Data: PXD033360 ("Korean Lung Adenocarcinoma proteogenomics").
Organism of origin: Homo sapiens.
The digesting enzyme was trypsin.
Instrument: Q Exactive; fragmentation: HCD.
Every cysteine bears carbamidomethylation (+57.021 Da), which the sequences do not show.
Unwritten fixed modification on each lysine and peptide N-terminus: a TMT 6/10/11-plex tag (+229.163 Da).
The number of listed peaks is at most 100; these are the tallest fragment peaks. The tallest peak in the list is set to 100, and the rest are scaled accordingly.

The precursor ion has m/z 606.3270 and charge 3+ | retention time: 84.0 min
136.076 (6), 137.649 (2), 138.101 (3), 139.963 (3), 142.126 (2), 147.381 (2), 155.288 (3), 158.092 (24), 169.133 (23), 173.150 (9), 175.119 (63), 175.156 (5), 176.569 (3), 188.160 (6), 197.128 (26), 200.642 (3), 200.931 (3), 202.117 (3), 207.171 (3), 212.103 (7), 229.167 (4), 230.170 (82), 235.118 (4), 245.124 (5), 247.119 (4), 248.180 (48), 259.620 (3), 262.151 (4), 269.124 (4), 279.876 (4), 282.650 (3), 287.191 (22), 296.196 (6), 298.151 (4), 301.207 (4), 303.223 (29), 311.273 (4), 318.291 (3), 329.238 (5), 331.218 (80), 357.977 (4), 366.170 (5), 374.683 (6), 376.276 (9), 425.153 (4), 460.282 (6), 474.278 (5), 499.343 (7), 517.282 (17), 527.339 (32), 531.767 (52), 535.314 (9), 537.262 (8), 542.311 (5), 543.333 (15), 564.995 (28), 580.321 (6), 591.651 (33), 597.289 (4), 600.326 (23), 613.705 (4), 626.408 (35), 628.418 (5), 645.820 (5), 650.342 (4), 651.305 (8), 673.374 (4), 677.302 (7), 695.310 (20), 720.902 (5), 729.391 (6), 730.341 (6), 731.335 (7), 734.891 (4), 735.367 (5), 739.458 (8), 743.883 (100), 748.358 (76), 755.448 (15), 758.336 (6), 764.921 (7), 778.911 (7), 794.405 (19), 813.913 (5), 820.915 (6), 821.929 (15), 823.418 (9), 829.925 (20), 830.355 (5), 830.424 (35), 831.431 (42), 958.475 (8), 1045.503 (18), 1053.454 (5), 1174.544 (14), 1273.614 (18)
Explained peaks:
  158.092 y1-NH3
  169.133 internal PV-CO
  175.119 y1
  197.128 internal PV
  212.103 internal PN
  230.170 whole tag
  245.124 y2-NH3
  262.151 y2
  296.196 internal PVV
  303.223 a1
  331.218 b1
  366.170 y7-NH3++
  374.683 y7++
  499.343 a3
  527.339 b3
  531.767 y10++
  535.314 b8++
  537.262 y5
  600.326 prec-H2O+++
  626.408 b4
  645.820 y12++
  651.305 y6
  730.341 y7-H2O
  731.335 y7-NH3
  735.367 y14-NH3++
  743.883 y14++
  748.358 y7
  755.448 b5
  821.929 b14++
  958.475 y9-NH3
  1045.503 y10-NH3
  1174.544 y11-NH3
  1273.614 y12-NH3
Sequence: TPVVESARPNSTSSR 99%
Modifications: only the fixed ones; Calculated monoisotopic mass: 1815.9642 Da; Mass error: -2.8 ppm; Intensity explained: 60%; Bond coverage: 9 of 14; Source protein: Autism susceptibility gene 2 protein (AUTS2, Q8WXX7); Species: Homo sapiens; Precursor neutral mass: 1815.959 Da; Residues whose order the peaks leave open: P2-V3, S6-R8, S11-S13